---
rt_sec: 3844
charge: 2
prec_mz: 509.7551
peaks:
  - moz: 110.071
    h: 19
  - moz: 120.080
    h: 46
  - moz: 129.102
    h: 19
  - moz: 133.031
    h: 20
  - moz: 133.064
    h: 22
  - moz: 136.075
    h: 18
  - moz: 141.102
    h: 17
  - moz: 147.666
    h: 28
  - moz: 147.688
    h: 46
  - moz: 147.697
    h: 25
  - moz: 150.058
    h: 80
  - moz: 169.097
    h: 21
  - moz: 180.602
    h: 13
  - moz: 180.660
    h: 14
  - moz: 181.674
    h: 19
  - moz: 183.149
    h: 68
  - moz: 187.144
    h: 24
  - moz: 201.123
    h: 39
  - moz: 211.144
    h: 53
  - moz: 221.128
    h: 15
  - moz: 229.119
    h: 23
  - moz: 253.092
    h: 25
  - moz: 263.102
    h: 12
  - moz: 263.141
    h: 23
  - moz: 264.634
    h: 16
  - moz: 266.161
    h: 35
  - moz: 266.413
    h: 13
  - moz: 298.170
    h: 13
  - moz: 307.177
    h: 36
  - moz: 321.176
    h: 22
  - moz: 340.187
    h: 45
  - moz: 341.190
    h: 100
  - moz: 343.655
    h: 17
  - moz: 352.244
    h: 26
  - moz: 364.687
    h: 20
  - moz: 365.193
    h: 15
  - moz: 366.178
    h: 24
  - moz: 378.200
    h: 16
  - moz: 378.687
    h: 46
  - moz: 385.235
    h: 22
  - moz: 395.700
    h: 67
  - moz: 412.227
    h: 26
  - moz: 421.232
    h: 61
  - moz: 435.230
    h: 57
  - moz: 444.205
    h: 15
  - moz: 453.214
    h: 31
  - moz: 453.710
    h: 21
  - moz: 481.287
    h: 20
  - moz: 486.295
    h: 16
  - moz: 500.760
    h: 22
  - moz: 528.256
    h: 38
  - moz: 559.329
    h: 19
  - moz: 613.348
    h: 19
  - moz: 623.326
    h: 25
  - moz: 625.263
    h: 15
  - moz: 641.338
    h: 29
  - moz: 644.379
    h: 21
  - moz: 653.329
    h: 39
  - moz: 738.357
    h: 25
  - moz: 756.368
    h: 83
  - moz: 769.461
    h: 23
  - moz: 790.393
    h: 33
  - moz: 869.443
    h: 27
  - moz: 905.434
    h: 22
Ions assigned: 150.058 (y(1) +M), 263.141 (y(2) +L), 653.329 (y(5) +KFD), 790.393 (y(6) +H), 395.700 (y(6)++), 905.434 (y(7) +D), 453.214 (y(7)++), 229.119 (b(2) +ID), 366.178 (b(3) +H), 641.338 (b(5) +KF), 321.176 (b(5)++), 756.368 (b(6) +D), 378.687 (b(6)++), 869.443 (b(7) +L), 435.230 (b(7)++), 444.205 (y(7)-H2O++), 623.326 (b(5)-H2O), 738.357 (b(6)-H2O), 201.123 (a(2)), 613.348 (a(5)), 253.092 (internal-DH), 263.102 (internal-FD), 266.161 (internal-HK), 528.256 (internal-DHKF), 110.071 (H immonium), 120.080 (F immonium)
Matches:
  IDHKFDLM (confidence 98%)
Elemental formula: C46H71N11O13S | Precursor mass error: +0.3 ppm | Matched intensity: 47% | Cleavages seen: 6 of 7 | Observed mass: 1017.496 Da | Stretches of unproven order: K4-F5

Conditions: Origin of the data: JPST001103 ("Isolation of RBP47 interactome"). Material from Arabidopsis thaliana was analysed. Sample details: material: leaf; extract: anti-GFP immunoprecipitate, on-bead tryptic digest. Digestion: trypsin. Measured on LTQ Orbitrap.